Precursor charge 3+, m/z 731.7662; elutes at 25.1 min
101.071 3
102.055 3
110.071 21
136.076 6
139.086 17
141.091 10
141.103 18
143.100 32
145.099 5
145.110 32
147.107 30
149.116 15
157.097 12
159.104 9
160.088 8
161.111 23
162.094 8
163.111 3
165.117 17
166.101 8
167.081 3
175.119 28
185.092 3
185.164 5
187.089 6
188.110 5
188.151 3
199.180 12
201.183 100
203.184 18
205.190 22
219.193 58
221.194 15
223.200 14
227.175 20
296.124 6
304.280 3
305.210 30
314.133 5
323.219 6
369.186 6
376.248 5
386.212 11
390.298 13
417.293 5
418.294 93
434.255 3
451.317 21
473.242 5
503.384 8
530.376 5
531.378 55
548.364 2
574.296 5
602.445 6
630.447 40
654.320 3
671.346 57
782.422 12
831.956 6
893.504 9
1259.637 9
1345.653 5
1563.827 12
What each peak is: b1 = 418.294; y6 = 671.346; b2 = 531.378; b3 = 630.447; whole tag = 305.210; y1 = 175.119; a1 = 390.298; y11++ = 782.422; y11 = 1563.827; y3 = 386.212; int(PSEFK[iTRAQ8plex]) = 893.504; a2 = 503.384; a3 = 602.445; y3-NH3 = 369.186; y12++ = 831.956; int(PSE-H2O) = 296.124; int(PSE) = 314.133; y5 = 574.296; y4 = 473.242; imm(E) = 102.055; y6-NH3 = 654.320
Peptide: [iTRAQ8plex]-LIVPSEFK[iTRAQ8plex]PTSPNR
Estimated probability: 99%
Mods: an iTRAQ 8-plex tag on the N-terminus and an iTRAQ 8-plex tag on K8 | Molecular formula: C86[13C]14H165N25[15N]2O27 | Monoisotopic mass: 2192.2779 Da | Precursor error: -0.5 ppm | Intensity explained: 40% | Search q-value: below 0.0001 | Precursor neutral mass: 2192.277 Da | Order taken from the database: P4-K8, P12-N13

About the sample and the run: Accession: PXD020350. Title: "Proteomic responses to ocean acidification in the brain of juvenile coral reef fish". The sample is from Acanthochromis polyacanthus. Recorded for this sample: material: whole brain; time: juvenile, 5 weeks old; extract: protein, tryptic peptides, SCX fractionated; mixed channels: control and elevated CO2 (short-term, long-term, inter-generational) for sensitive and tolerant parental phenotypes. Protease: trypsin. Instrument of acquisition: Q Exactive HF.